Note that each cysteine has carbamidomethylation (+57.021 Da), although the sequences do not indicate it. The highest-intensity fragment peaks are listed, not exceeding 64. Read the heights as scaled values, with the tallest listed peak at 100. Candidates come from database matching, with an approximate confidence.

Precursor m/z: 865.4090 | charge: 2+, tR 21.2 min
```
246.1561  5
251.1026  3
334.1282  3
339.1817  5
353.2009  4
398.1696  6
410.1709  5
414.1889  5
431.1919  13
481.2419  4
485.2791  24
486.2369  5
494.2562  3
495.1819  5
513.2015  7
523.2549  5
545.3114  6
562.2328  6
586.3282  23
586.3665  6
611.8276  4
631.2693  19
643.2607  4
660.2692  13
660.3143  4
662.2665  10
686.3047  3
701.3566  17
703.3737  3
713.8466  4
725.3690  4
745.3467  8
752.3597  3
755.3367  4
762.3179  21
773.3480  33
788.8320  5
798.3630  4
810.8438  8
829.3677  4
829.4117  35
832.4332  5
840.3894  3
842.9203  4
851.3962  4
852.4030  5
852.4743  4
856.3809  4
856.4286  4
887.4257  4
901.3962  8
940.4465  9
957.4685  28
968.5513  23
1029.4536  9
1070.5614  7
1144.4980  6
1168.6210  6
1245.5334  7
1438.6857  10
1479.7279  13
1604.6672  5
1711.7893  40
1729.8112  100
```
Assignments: 246.1561 -> y(2) | 485.2791 -> y(5) | 586.3282 -> y(6) | 701.3566 -> y(7) | 829.4117 -> y(8) | 957.4685 -> y(9) | 1070.5614 -> y(10) | 1479.7279 -> y(13) | 251.1026 -> b(2) | 398.1696 -> b(3) | 513.2015 -> b(4) | 660.2692 -> b(5) | 773.3480 -> b(6) | 901.3962 -> b(7) | 1029.4536 -> b(8) | 1144.4980 -> b(9) | 1245.5334 -> b(10) | 940.4465 -> y(9)-17 | 495.1819 -> b(4)-18 | 755.3367 -> b(6)-18 | 1729.8112 -> precursor | 410.1709 -> internal-FDF | 523.2549 -> internal-FDFL
Putative peptide: SYFDFLQQDTPAAAR
Chance of being right: 99%
Theoretical neutral mass: 1728.8107 Da
Mass error: -4.2 ppm
Matched intensity: 56%
Cleavages seen: 10 of 14
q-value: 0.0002
Taxon: Akkermansia muciniphila
Observed mass: 1728.803 Da
Peptide ends: one end was not made by the enzyme

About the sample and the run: The sample was taken from Akkermansia muciniphila ATCC BAA-835. Conditions of this sample: strain: ATCC BAA-835; treatment: monoculture; medium: BHI base medium; material: cell pellet; time: 24 h. Digestion enzyme: trypsin. Acquisition was done on timsTOF Pro.